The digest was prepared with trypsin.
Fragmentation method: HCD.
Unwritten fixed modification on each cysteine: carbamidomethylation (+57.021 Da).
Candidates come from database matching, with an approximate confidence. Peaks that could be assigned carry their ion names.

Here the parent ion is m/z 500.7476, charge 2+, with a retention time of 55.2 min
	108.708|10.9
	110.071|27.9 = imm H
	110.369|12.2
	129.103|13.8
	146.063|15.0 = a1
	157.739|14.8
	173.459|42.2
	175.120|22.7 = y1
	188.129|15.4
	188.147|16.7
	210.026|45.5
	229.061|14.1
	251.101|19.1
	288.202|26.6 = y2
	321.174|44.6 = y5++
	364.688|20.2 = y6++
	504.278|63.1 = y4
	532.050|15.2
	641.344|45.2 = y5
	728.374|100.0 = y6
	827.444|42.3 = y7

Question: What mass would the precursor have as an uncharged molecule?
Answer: It is 999.481 Da, since (m/z − 1.00728) × 2 gives that value.

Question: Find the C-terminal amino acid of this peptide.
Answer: R = arginine.

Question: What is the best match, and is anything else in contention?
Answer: (ac)-MVSHSELR
Confidence: 99%

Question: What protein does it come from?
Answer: Phosphoserine phosphatase (PSPH, P78330), residues 1 to 8.

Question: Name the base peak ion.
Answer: Ion y6 is the peak at m/z 728.374: the last 6 residues (SHSELR), charge 1+.